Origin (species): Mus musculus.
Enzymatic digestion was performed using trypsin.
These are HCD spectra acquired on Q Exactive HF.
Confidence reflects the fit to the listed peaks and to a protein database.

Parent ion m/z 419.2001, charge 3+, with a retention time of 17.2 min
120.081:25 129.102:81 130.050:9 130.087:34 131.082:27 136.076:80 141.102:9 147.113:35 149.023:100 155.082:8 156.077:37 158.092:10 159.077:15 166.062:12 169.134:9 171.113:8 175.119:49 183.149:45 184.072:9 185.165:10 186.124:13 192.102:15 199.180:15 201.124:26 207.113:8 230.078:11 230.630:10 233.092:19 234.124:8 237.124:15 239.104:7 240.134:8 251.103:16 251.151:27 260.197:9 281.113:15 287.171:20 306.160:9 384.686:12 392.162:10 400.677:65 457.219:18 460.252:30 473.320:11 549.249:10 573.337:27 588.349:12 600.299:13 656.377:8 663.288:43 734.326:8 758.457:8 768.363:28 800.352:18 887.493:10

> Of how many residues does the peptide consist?
The peptide is 10 residues long.

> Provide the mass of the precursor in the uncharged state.
In daltons, 1254.578, from (m/z − 1.00728) × 3.

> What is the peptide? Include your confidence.
NDIIHNENMR (confidence 0.99)

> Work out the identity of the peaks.
158.092,y1-NH3
175.119,y1
230.078,b2
306.160,y2
392.162,y6-NH3 2+
400.677,y6 2+
457.219,y7 2+
549.249,y4
663.288,y5
800.352,y6

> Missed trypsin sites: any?
Zero.

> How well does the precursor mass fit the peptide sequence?
The expected m/z is 419.1998, making the error +0.8 ppm.

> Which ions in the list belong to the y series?
y1, y2, y4, y5, y6 and y7.

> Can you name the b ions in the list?
b2.